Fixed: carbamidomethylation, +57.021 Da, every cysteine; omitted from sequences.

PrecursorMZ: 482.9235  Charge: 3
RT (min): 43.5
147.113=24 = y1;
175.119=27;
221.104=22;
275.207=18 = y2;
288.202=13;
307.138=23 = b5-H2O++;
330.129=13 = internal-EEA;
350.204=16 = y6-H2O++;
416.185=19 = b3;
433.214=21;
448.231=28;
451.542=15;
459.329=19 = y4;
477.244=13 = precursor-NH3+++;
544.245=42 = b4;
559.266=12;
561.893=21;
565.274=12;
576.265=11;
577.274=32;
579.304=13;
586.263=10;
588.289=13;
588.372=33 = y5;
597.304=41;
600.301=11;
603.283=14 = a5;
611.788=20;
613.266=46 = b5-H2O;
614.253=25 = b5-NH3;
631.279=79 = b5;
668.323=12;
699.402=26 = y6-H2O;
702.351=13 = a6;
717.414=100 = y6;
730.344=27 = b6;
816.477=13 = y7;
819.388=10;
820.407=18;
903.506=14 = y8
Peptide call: [+43.0058]-RESQSVEEALKK, high
Chemical formula: C59H103N19O23
Theoretical neutral mass: 1445.7474 Da
Error: +0.9 ppm
Share of listed intensity explained: 61%
Cleavages seen: 8 of 11
Protein match: GMP synthase [glutamine-hydrolyzing] (GMPS, P49915)
Position in protein: 278-289
Observed mass: 1445.749 Da
Order not fixed by the main ion series: R1-S3, A9-L10

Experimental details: Sample source (organism): Homo sapiens. Sample details: strain: NB4; material: cells; medium: RPMI-1640; method: label-free nanoLC-MS/MS, Q Exactive, Top10 HCD. Proteins were proteolysed with trypsin. Peptide fragmentation: HCD.